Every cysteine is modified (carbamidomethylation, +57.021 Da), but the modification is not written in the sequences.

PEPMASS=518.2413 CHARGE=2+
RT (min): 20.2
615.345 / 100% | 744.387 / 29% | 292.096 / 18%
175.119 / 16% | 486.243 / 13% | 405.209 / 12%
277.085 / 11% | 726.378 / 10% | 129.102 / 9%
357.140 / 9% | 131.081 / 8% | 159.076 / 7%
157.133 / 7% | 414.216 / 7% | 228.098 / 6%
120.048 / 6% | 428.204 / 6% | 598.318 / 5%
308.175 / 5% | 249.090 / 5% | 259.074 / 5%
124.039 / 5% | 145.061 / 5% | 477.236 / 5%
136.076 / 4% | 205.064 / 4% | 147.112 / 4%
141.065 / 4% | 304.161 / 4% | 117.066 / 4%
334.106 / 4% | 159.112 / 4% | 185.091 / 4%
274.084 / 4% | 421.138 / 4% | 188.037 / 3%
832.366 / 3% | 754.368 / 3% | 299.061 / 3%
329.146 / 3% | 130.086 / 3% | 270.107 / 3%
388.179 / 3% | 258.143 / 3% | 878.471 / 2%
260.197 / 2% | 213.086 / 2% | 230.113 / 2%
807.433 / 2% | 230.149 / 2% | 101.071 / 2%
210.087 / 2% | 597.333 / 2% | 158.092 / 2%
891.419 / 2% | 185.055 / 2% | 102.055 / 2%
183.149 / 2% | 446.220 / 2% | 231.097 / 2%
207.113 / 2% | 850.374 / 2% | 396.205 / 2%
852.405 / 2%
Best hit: SGM[Oxidation]EPLTER, almost certain, 99%
Modifications: oxidation on M3
Elemental formula: C41H70N12O17S
Monoisotopic mass: 1034.4703 Da
Mass error: -2.1 ppm
Intensity explained: 68%
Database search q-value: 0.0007
Fragment matches: immonium E at 102.06, a2 at 117.07, b2 at 145.06, y1-NH3 at 158.09, y1 at 175.12, internal GM[Oxidation] at 205.06, internal TE-H2O at 213.09, b3-CH4SO at 228.10, internal TE at 231.10, internal M[Oxidation]E-CO at 249.09, internal M[Oxidation]E-H2O at 259.07, b3-H2O at 274.08, internal M[Oxidation]E at 277.09, b3 at 292.10, y2 at 304.16, y5++ at 308.18, internal GM[Oxidation]E at 334.11, b4-CH4SO at 357.14, y3-NH3 at 388.18, y3 at 405.21, b4 at 421.14, p-CH4SO++ at 486.24, y5-H2O at 597.33, y5-NH3 at 598.32, y5 at 615.35, y6-H2O at 726.38, y6 at 744.39, y7 at 891.42

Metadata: Biological source: Chlorella vulgaris. Recorded for this sample: material: whole cells; treatment: spark discharge; extract: pellet; time: directly processed. Digestion of the proteins employed trypsin. Instrument used: Q Exactive. Fragmentation used: HCD.